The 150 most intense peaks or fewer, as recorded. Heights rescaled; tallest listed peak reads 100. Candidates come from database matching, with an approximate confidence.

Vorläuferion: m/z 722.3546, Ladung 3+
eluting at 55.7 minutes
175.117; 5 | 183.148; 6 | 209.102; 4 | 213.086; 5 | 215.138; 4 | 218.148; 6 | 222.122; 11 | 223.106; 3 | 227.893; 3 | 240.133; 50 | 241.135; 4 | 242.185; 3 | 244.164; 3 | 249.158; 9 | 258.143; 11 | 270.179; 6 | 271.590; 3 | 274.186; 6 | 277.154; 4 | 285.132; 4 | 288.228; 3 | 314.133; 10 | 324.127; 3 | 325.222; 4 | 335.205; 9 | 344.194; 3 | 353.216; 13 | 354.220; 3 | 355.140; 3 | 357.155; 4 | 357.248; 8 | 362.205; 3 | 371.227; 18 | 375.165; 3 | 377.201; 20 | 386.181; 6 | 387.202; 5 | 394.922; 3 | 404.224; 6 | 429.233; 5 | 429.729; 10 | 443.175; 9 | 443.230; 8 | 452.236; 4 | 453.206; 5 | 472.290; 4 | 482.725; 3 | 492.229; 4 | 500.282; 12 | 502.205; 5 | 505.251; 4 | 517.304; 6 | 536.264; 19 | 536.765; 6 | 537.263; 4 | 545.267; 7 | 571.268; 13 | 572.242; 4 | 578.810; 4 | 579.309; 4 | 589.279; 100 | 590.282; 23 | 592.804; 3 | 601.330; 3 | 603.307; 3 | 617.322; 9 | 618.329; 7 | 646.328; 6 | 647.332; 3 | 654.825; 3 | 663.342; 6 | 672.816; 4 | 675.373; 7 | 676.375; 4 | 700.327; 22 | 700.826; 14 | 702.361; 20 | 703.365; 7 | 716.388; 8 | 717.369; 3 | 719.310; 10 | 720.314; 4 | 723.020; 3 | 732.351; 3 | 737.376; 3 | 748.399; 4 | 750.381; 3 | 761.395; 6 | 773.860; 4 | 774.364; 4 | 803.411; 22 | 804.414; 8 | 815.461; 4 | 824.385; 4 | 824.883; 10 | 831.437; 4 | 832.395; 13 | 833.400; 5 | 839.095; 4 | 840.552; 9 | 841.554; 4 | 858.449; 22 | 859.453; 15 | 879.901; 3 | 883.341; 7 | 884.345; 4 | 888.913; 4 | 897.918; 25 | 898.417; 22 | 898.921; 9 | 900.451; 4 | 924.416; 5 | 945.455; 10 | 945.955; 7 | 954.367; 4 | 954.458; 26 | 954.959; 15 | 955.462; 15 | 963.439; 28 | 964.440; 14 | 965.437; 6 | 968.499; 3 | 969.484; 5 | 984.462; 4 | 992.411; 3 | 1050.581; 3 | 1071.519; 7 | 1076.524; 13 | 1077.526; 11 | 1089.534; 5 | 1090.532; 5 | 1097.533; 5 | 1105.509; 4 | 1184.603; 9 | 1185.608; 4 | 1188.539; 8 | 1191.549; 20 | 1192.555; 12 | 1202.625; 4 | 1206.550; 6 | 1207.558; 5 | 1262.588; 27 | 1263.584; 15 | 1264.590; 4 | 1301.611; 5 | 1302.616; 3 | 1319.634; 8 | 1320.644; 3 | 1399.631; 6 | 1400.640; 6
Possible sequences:
1. EKLFTFHADIC(cam)TLPDTEK (very high, 99%)
Modifications: carbamidomethylation on C11; Calculated monoisotopic mass: 2164.0511 Da; Cleavages seen: 15 of 17; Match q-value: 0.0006; Observed mass: 2164.042 Da; Termini: one end was not made by the enzyme; Stretches of unproven order: E1-K2, E17-K18
Explained peaks: y_3 = 377.201; y_4 = 492.229; y_5 = 589.279; y_6 = 702.361; y_7 = 803.411; y_8 = 963.439; y_9 = 1076.524; y_10 = 1191.549; y_11 = 1262.588; y_12++ = 700.327; y_13++ = 773.860; y_14++ = 824.385; y_15++ = 897.918; y_16++ = 954.458; b_2 = 258.143; b_3 = 371.227; b_7++ = 452.236; b_9 = 1089.534; b_9++ = 545.267; b_12++ = 732.351; b_16++ = 945.455; y_5-H2O = 571.268; y_15-H2O++ = 888.913; b_2-H2O = 240.133; b_3-H2O = 353.216; b_4-H2O = 500.282; b_5-H2O = 601.330; b_6-H2O = 748.399; b_7-H2O++ = 443.230; b_9-H2O = 1071.519; b_9-H2O++ = 536.264; b_10-H2O = 1184.603; b_10-H2O++ = 592.804; b_11-H2O++ = 672.816; int. HA = 209.102; int. PD = 213.086; int. TL = 215.138; int. KL = 242.185; int. FH = 285.132; int. PDT = 314.133; int. HAD = 324.127; int. LFT-H2O = 344.194; int. IC(cam)T-H2O = 357.155; int. LFT = 362.205; int. IC(cam)T = 375.165; int. TFH = 386.181; int. PDTE = 443.175; b_2-H2O isotope = 241.135; b_3-H2O isotope = 354.220; b_9-H2O++ isotope = 536.765; b_9-H2O++ 2nd isotope = 537.263; y_5 isotope = 590.282; y_12++ isotope = 700.826; y_6 isotope = 703.365; y_13++ isotope = 774.364; y_7 isotope = 804.414; y_15++ isotope = 898.417; y_15++ 2nd isotope = 898.921; b_16++ isotope = 945.955; y_16++ isotope = 954.959; y_16++ 2nd isotope = 955.462; y_8 isotope = 964.440; y_8 2nd isotope = 965.437; y_9 isotope = 1077.526; b_9 isotope = 1090.532; b_10-H2O isotope = 1185.608; y_10 isotope = 1192.555; y_11 isotope = 1263.584; y_11 2nd isotope = 1264.590

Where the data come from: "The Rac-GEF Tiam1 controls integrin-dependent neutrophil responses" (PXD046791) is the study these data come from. Species: Mus musculus. Experimental condition: material: neutrophils; treatment: fMLP; bait GST-Rac1-G15A; extract: GST-Rac1-G15A pull-down, high-pH reversed-phase fractions. Cleavage enzyme: trypsin. Spectra were acquired by HCD fragmentation; the instrument was Orbitrap Fusion Lumos.